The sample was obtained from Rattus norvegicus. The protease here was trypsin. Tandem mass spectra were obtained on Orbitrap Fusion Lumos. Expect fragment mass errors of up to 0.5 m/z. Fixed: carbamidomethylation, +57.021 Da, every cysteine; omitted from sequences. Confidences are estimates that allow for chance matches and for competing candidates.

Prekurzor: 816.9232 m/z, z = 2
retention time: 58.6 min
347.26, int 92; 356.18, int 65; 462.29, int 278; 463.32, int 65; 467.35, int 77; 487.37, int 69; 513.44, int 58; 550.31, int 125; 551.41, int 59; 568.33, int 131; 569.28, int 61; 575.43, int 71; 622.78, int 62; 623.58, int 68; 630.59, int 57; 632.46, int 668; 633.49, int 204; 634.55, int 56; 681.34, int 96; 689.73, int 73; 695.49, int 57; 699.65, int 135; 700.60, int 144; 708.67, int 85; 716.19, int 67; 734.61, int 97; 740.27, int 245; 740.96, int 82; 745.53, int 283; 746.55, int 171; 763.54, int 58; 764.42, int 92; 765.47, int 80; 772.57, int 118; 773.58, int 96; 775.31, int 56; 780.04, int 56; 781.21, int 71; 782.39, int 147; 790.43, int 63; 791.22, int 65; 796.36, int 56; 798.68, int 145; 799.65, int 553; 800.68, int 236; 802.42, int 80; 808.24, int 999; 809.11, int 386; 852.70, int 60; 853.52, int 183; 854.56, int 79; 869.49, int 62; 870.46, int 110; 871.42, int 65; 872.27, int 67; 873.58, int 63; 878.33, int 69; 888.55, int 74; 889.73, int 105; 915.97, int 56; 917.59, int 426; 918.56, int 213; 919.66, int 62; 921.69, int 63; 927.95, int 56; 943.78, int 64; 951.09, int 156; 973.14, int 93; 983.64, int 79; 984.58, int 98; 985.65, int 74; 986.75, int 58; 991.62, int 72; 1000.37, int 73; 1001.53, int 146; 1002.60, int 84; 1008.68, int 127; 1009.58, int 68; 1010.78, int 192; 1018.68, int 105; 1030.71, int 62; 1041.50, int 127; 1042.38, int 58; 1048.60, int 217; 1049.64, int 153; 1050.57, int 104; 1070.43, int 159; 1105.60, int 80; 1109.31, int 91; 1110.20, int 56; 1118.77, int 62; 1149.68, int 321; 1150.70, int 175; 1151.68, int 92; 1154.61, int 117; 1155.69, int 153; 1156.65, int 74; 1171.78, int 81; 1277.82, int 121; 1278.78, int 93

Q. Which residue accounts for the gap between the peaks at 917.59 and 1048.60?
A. The match is methionine (M): gap 131.01, residue mass 131.04.

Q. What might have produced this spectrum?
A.
1) QGGLQTMTALGIDTAR | 0.99

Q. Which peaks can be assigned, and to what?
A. 347.26 -> y3; 356.18 -> b4; 462.29 -> y4; 463.32 -> y4 isotope; 467.35 -> b5-NH3; 568.33 -> b6-NH3; 569.28 -> b6-NH3 isotope; 575.43 -> y5; 632.46 -> y6; 633.49 -> y6 isotope; 745.53 -> y7; 746.55 -> y7 isotope; 808.24 -> parent-H2O++; 870.46 -> b9-H2O; 888.55 -> b9; 917.59 -> y9; 918.56 -> y9 isotope; 983.64 -> b10-H2O; 984.58 -> b10-NH3; 985.65 -> b10-NH3 isotope; 1001.53 -> b10; 1002.60 -> b10 isotope; 1041.50 -> b11-NH3; 1042.38 -> b11-NH3 isotope; 1048.60 -> y10; 1049.64 -> y10 isotope; 1149.68 -> y11; 1150.70 -> y11 isotope; 1154.61 -> b12-NH3; 1171.78 -> b12; 1277.82 -> y12; 1278.78 -> y12 isotope

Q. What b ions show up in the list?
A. b4, b9, b10 and b12.